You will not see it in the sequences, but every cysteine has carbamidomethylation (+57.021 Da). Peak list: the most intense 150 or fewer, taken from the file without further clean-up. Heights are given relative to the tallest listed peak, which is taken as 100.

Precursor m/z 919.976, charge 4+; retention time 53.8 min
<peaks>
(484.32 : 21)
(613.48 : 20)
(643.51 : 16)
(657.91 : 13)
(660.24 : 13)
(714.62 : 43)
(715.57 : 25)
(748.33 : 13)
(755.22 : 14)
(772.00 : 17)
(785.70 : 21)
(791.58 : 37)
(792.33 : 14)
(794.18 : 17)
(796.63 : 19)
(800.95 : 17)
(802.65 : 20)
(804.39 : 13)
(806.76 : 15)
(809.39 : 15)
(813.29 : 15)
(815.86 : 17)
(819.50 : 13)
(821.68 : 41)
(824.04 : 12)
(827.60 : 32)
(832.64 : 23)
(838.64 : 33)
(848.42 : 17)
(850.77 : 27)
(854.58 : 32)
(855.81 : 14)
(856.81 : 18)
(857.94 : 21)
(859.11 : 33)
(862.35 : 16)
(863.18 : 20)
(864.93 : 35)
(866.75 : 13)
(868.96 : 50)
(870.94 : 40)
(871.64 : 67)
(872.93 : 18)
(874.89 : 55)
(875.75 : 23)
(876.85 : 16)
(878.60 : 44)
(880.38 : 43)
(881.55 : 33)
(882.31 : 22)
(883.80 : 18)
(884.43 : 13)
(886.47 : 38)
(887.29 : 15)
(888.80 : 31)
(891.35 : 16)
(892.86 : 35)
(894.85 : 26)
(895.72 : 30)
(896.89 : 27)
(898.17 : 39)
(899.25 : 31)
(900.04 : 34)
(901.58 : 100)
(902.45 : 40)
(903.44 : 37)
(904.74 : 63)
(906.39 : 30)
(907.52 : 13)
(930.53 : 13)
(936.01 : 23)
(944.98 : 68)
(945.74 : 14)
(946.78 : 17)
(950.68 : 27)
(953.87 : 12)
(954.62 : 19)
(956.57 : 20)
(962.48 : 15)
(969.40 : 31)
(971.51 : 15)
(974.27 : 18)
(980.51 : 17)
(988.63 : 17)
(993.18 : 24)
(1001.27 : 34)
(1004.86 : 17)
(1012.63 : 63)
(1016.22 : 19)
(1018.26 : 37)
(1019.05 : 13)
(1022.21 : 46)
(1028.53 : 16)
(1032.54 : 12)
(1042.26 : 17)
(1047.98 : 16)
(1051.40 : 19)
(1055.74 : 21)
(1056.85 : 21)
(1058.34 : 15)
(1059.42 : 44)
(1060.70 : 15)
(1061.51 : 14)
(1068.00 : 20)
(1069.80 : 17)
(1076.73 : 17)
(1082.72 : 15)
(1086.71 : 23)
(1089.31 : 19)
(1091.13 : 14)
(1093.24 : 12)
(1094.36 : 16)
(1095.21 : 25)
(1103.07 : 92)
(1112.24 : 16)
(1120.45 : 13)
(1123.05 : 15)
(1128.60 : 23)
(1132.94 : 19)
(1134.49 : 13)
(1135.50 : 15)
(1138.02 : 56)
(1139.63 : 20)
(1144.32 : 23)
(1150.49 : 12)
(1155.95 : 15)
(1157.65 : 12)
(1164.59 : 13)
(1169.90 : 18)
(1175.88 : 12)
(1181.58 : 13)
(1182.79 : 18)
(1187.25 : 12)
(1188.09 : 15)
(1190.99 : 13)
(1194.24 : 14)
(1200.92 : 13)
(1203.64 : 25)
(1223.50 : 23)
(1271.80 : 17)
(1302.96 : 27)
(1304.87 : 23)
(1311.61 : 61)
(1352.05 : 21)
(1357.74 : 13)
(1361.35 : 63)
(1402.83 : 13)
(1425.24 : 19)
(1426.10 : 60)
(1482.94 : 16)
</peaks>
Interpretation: GTIQELGQNQYAVSGEIFVVDRN(+0.98)TVEITELPVR picked at isotope +1
Confidence: 20%
Also possible: GTIQ(+0.98)ELGQNQYAVSGEIFVVDRN(+0.98)TVEITELPVR (15%); GTIQELGQ(+0.98)NQYAVSGEIFVVDRN(+0.98)TVEITELPVR (5%)
Measured neutral mass: 3675.875 Da (M+1 peak)
Labelled peaks under the best match: 484.32 is y4; 613.48 is y5 +E; 827.60 is y7 +IT; 956.57 is y8 +E; 1055.74 is y9 +V; 1271.80 is y11 +N(+0.98)T; 821.68 is y14++ +VDR; 944.98 is y16++ +FV; 1001.27 is y17++ +I; 1094.36 is y19++ +GE; 1138.02 is y20++ +S; 1187.25 is y21++ +V; 1402.83 is b13; 838.64 is b16++ +SGE; 1018.26 is b19++ +IFV; 1311.61 is b24++; 714.62 is y6 or y12++; 1425.24 is y25++ or b26++

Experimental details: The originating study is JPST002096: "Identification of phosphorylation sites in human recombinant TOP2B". The analysed material came from Homo sapiens. In vitro kinase assay, SDS-PAGE, TOP2B band excised; in-gel reduction (TCEP), alkylation (iodoacetamide), trypsin digestion; nano C18 LC, 60 min gradient; LTQ-Orbitrap Velos Pro, positive mode, top-10 data-dependent CID; Mascot phosphosite search. Enzyme used for proteolysis: trypsin. Tandem mass spectra were obtained by CID. The fragment scans are low resolution (about ±0.5 m/z).